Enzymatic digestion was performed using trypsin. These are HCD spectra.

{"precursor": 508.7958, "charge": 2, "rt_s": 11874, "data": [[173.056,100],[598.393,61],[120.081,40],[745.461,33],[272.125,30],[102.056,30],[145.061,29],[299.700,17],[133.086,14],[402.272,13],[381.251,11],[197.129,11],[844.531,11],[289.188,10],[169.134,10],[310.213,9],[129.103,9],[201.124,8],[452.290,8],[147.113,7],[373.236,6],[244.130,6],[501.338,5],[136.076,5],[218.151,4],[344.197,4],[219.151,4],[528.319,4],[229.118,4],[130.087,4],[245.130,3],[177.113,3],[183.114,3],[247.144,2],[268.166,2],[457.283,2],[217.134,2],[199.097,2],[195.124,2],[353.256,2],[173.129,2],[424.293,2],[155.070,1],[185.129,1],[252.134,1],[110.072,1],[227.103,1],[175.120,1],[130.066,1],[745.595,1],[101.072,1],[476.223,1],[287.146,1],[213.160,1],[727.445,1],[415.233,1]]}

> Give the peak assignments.
147.113 → y1 +K
218.151 → y2 +A
289.188 → y3 +A
402.272 → y4 +L
501.338 → y5 +V
598.393 → y6 +P
299.700 → y6^2
745.461 → y7 +F
373.236 → y7^2
844.531 → y8 +V
173.056 → b1 +(carb)-E
272.125 → b2 +V
129.103 → y1-H2O
130.087 → y1-NH3
201.124 → y2-NH3
145.061 → a1
244.130 → a2
169.134 → int PV-CO
185.129 → int LA
197.129 → int PV
213.160 → int VL
217.134 → int FP-CO
219.151 → int VF-CO
245.130 → int FP
247.144 → int VF
310.213 → int PVL
344.197 → int VFP
381.251 → int PVLA
452.290 → int PVLAA
457.283 → int FPVL
102.056 → imm(E)
120.081 → imm(F)

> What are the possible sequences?
(carb)-EVFPVLAAK
P(correct): 99%